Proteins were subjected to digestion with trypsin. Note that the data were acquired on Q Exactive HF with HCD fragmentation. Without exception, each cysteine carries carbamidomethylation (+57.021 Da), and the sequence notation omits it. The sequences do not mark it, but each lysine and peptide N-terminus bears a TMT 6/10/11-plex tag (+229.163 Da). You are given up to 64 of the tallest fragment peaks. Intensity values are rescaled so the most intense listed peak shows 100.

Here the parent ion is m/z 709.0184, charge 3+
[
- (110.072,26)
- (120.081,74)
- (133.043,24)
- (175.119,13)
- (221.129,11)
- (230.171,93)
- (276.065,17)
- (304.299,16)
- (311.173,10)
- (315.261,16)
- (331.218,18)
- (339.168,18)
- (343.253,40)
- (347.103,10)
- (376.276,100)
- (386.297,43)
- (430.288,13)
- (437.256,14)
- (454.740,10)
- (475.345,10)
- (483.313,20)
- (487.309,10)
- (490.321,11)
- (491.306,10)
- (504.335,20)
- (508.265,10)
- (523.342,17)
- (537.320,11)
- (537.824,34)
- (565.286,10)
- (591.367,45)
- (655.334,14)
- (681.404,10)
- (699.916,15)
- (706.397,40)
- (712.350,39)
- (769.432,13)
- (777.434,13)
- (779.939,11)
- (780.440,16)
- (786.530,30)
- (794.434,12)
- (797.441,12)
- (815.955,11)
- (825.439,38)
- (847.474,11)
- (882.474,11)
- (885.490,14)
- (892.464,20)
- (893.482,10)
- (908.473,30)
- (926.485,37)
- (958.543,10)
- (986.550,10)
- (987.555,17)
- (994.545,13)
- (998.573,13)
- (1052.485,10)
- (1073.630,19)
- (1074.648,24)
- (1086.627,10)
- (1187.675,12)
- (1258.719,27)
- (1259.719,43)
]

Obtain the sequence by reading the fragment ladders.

In neutral form, the 3+ precursor at m/z 709.0184 has a mass of 2124.033 Da.

y ions read from the C-terminal end; the starting point is water plus a proton (19.018):
y1 376.276: +357.258 = K(+229.16)
y2 504.335: +128.059 = Q
y3 591.367: +87.032 = S
y4 706.397: +115.030 = D
y5 777.434: +71.037 = A
y6 892.464: +115.030 = D
y7 1052.485: +160.021 = C(+57.02)
Whole peptide (MH+) minus the last y ion: 1072.56 = a stretch that the mass alone does not identify

Take a proton (1.007) as the start and read the b series from the N-terminus:
b2 508.265: +507.258 = a gap, perhaps D + Y, or F + M, or M + M(+15.99), after taking off the terminal +229.16
b3 655.334: +147.069 = F
b4 712.350: +57.016 = G
b5 825.439: +113.089 = L/I
b6 926.485: +101.046 = T

Given the precursor mass, the b ion at 926.485 and the y ion at 1052.485 break bonds that are 147.08 apart: F

Sequence with mass gaps: [507.258 Da]FGLTFCDADSQK. L = Leu or Ile.

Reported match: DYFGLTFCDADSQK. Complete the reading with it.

The gap of 507.258 is (+229.16)-DY, calculated 507.253.
The whole peptide comes to 2124.024 Da, against 2124.033 measured.

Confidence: very strong
Fragment matches: immonium F 120.081, immonium C(cam) 133.043, cleaved tag 230.171, int(CDA) 347.103, y1 376.276, y2-NH3 487.309, y2 504.335, b2 508.265, y3 591.367, b3 655.334, y4 706.397, b4 712.350, y5 777.434, a5 797.441, b5 825.439, y6 892.464, b6-H2O 908.473, b6 926.485, y7 1052.485